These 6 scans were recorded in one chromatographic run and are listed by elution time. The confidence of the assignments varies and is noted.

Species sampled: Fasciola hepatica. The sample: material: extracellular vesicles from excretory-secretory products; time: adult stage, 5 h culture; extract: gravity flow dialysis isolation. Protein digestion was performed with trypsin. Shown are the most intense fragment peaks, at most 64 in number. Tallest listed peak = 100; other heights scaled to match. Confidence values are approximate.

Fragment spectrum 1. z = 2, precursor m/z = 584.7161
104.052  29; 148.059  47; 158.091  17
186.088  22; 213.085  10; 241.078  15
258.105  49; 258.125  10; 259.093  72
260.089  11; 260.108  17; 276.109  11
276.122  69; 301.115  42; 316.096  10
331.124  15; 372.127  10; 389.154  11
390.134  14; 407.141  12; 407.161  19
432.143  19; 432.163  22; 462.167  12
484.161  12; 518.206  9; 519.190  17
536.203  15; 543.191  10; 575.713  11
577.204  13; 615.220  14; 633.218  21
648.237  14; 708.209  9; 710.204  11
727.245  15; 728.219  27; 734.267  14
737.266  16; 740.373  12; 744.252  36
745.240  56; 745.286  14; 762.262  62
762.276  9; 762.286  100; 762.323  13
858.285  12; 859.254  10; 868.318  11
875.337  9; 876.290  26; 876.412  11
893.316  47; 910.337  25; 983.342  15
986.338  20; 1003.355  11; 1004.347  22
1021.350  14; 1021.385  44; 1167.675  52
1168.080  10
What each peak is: -
Proposed sequence: no reliable match

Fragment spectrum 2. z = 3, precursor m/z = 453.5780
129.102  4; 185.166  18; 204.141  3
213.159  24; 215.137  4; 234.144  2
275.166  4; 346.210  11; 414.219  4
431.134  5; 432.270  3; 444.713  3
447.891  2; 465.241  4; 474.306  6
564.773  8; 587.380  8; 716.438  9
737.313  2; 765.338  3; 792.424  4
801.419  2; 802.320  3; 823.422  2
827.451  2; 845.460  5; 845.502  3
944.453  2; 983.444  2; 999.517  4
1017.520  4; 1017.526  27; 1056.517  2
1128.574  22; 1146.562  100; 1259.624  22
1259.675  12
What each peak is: -
Proposed sequence: not identified

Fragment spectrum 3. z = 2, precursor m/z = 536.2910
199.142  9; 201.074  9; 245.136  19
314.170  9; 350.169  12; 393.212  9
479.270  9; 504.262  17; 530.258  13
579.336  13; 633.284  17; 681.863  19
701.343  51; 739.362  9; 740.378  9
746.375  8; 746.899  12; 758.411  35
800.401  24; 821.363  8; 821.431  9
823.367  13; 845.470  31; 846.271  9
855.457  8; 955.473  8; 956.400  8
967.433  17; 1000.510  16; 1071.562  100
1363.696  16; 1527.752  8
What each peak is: -
Proposed sequence: no confident match

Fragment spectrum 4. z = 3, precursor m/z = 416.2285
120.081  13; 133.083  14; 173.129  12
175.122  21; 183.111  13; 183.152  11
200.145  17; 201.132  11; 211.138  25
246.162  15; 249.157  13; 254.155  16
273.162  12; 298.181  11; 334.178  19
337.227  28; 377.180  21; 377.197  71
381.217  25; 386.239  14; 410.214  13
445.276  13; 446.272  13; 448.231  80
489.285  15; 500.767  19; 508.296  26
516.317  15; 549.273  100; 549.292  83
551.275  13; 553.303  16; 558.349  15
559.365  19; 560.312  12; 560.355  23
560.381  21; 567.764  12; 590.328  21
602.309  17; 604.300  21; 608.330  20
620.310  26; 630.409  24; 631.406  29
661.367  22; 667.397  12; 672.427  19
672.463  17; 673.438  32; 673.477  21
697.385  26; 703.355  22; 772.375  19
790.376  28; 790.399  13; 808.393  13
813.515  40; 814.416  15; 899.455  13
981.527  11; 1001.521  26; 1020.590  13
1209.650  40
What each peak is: -
Proposed sequence: not identified

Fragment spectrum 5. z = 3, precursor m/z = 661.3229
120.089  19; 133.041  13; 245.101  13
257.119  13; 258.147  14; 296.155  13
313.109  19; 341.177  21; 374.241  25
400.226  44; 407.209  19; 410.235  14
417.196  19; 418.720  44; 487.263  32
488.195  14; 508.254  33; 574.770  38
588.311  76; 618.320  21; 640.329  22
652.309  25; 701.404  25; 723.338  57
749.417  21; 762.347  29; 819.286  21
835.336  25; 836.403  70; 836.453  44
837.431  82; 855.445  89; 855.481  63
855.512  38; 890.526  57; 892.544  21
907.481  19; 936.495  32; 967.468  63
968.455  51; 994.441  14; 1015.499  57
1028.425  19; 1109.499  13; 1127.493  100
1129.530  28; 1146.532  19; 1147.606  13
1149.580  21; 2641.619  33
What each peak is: -
Proposed sequence: none found

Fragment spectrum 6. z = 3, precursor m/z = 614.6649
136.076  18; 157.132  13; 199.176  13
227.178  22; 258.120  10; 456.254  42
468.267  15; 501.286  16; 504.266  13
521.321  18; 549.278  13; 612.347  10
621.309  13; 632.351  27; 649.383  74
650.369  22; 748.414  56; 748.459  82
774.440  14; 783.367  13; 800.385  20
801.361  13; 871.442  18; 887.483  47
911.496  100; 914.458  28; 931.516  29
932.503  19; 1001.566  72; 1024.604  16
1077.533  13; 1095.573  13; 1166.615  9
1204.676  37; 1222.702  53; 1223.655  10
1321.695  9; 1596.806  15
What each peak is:
911.496: y7
456.254: y7^2
1222.702: y10
1321.695: b12
1596.806: b14
632.351: y5-NH3
1204.676: y10-H2O
800.385: b8-H2O
914.458: b9-NH3
1077.533: b10-NH3
157.132: a2
136.076: imm(Y)
Proposed sequence: LASNYAPTLYVQQFVK - possible